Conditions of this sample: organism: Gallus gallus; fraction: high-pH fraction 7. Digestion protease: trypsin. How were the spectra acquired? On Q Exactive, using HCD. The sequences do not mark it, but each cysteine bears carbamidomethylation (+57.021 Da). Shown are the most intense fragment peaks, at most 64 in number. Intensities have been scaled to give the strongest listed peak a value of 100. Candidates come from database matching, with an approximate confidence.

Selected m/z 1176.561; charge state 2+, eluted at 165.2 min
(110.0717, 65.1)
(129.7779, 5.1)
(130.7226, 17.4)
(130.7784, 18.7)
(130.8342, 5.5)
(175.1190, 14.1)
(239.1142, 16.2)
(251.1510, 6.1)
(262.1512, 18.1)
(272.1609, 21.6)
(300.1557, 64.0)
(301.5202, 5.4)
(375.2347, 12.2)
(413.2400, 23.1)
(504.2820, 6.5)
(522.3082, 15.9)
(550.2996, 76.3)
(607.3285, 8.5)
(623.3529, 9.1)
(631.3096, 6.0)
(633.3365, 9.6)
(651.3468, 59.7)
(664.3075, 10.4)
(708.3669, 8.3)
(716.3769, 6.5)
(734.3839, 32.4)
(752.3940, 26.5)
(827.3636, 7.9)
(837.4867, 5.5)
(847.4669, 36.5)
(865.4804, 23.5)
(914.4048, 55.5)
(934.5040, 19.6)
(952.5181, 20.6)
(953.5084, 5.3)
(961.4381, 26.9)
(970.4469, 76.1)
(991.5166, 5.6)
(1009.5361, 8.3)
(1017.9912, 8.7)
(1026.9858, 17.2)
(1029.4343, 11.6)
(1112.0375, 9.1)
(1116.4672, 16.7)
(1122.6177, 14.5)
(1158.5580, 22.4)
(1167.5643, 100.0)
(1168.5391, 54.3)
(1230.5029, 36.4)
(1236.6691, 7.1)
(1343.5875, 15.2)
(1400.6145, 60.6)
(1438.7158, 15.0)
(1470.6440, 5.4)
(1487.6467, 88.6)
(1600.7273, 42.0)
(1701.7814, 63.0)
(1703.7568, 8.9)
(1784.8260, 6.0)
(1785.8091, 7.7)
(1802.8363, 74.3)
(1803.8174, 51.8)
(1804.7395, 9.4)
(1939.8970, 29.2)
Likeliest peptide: [+42.0106]-SGLLHTTLSGLNSDSYCEISR
Posterior probability: 0.99
Also possible: none in contention
Modified residues: acetylation on the N-terminus; Molecular formula: C98H158N28O37S; Monoisotopic mass: 2351.1063 Da; Explained intensity: 85%; Backbone bonds with an ion: 19 of 20; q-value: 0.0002; Precursor neutral mass: 2351.107 Da; Stretches of unproven order: G2-L3
Annotated peaks:
175.1190	y1 +R
262.1512	y2 +S
375.2347	y3 +I
504.2820	y4 +E
664.3075	y5 +C
827.3636	y6 +Y
914.4048	y7 +S
1029.4343	y8 +D
1116.4672	y9 +S
1230.5029	y10 +N
1343.5875	y11 +L
1400.6145	y12 +G
1487.6467	y13 +S
1600.7273	y14 +L
1701.7814	y15 +T
1802.8363	y16 +T
1939.8970	y17 +H
970.4469	y17^2
1026.9858	y18^2 +L
1112.0375	y20^2 +GL
300.1557	b3 +[+42.0106]-SGL
413.2400	b4 +L
550.2996	b5 +H
651.3468	b6 +T
752.3940	b7 +T
865.4804	b8 +L
952.5181	b9 +S
1009.5361	b10 +G
1122.6177	b11 +L
1236.6691	b12 +N
1438.7158	b14 +SD
1784.8260	y16-H2O
1785.8091	y16-NH3
961.4381	y17-H2O^2
1017.9912	y18-H2O^2
633.3365	b6-H2O
734.3839	b7-H2O
847.4669	b8-H2O
934.5040	b9-H2O
991.5166	b10-H2O
272.1609	a3
522.3082	a5
623.3529	a6
837.4867	a8
1167.5643	parent-H2O^2
239.1142	HT internal
251.1510	LH internal
110.0717	imm H